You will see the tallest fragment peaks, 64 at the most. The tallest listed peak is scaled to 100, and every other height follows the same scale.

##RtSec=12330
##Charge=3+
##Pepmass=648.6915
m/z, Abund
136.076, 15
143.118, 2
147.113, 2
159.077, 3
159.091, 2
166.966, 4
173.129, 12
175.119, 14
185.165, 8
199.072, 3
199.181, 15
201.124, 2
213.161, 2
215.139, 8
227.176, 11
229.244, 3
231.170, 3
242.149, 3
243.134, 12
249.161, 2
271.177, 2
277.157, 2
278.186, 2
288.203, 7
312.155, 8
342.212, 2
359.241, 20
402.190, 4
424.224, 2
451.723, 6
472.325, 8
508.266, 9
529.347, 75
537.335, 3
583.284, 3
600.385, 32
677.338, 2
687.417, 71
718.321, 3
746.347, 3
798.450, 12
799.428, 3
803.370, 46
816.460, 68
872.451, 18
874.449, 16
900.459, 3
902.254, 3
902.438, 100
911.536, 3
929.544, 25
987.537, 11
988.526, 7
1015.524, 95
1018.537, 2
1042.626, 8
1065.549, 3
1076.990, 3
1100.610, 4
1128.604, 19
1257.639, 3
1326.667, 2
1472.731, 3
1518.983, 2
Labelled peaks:
mz,ion
136.076,imm(Y)
159.077,int SA
173.129,int IS-CO
175.119,y1
185.165,int VL-CO
199.181,int LL-CO
201.124,int IS
213.161,int VL
215.139,int LE-CO
227.176,int LL
242.149,int AGI
243.134,int LE
271.177,y2-NH3
288.203,y2
312.155,b3
342.212,y3-NH3
359.241,y3
402.190,b7++
451.723,b8++
472.325,y4
508.266,b9++
529.347,y5
583.284,b5
600.385,y6
687.417,y7
746.347,b6
798.450,y8-H2O
799.428,y8-NH3
803.370,b7
816.460,y8
874.449,a8
902.438,b8
911.536,y9-H2O
929.544,y9
1015.524,b9
1042.626,y10
1100.610,a10
1128.604,b10
1257.639,b11
1326.667,b12-H2O
1472.731,b14
Hits:
- [-17.0265]-QISRDYGVLLESAGIALR (prob. 99%)
Chemical formula: C86H142N24O27; Calculated monoisotopic mass: 1943.0476 Da; Matched intensity: 90%; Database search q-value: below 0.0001; Taxon: Mus musculus; Measured neutral mass: 1943.053 Da; Stretches of unproven order: Q1-S3, R4-D5

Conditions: Sample species: Mus musculus. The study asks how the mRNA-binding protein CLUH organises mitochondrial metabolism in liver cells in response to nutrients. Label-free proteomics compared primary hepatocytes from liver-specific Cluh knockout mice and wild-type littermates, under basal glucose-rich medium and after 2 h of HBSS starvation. Sample conditions: material: primary hepatocytes; genotype: liver-specific Cluh knockout. Proteins were digested with trypsin. Fragmentation: HCD; instrument: Q Exactive.